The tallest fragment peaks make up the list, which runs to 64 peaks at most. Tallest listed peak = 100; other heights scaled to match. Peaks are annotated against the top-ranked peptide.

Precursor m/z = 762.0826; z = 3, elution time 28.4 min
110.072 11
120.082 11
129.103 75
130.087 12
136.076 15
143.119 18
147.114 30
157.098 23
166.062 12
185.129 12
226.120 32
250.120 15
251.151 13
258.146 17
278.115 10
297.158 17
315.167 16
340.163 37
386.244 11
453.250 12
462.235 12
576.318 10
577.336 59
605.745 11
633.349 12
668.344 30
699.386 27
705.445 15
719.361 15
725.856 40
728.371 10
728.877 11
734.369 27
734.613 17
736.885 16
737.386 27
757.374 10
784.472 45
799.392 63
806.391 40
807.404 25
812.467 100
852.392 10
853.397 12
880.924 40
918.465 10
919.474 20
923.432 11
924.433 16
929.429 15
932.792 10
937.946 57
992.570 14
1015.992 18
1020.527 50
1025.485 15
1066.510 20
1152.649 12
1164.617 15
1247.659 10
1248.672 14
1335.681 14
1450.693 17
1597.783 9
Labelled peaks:
| m/z | ion |
|---|---|
| 147.11 | y1 |
| 719.36 | y6 |
| 806.39 | y7 |
| 919.47 | y8 |
| 1020.53 | y9 |
| 1247.66 | y11 |
| 736.89 | y13^2+ |
| 699.39 | b7 |
| 812.47 | b8 |
| 576.32 | b11^2+ |
| 129.10 | y1-H2O |
| 130.09 | y1-NH3 |
| 258.15 | y2-NH3 |
| 728.37 | y13-NH3^2+ |
| 784.47 | a8 |
| 340.16 | int PQN |
| 453.25 | int IPQN |
| 728.88 | y13-NH3^2+ isotope |
| 737.39 | y13^2+ isotope |
| 1248.67 | y11 isotope |
ID: GRDLVTGIPQNITISSEEVQK [fairly high, 90%]
Mods: none
Calculated mass: 2283.2070 Da
Intensity explained: 41%
Backbone bonds with an ion: 9 of 20
Order not fixed by the main ion series: G1-G7, P9-Q10, S16-Q20

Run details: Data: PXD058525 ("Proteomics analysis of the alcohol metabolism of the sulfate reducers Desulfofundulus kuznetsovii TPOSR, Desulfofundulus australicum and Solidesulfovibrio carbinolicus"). Sample details: material: cells; genotype: wild type; treatment: electron donor: methanol; dose: 20 mM; medium: sulfate basal medium with cobalt and vitamin B12; time: mid-exponential phase. The peptides come from proteins digested with trypsin. Acquisition: HCD on Orbitrap Exploris 480.